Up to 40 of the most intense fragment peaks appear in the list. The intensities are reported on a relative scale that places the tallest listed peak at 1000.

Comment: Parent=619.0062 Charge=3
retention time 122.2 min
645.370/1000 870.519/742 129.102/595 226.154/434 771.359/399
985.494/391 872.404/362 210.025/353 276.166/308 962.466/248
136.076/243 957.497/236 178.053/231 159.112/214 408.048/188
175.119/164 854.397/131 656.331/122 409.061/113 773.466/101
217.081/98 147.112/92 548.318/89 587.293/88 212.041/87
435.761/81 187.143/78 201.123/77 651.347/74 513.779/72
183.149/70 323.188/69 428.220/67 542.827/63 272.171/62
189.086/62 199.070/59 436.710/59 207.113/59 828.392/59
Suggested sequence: VRGDLDDTLPKPYLPR (99%)
Mods: none; Formula: C83H135N23O25; Error: -1.7 ppm; Intensity explained: 63%; Bonds covered: 10 of 15; Measured neutral mass: 1853.997 Da; Stretches of unproven order: V1-D4, L5-D6, Y13-L14
Fragment assignments:
imm Y	136.076
y1	175.119
internal-DT-CO	189.086
internal-DT-H2O	199.070
internal-DT	217.081
internal-PK	226.154
y2	272.171
y5++	323.188
b4	428.220
y7++	435.761
b8++	436.710
y9++	542.827
y4	548.318
y5	645.370
b6	656.331
b7	771.359
y6	773.466
b8-H2O	854.397
y7	870.519
b8	872.404
a9	957.497
b9	985.494

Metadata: organism=Arabidopsis thaliana. Sample conditions: material: seedlings, GFP immunoprecipitate. Proteins were digested with trypsin. Instrument = Q Exactive Plus.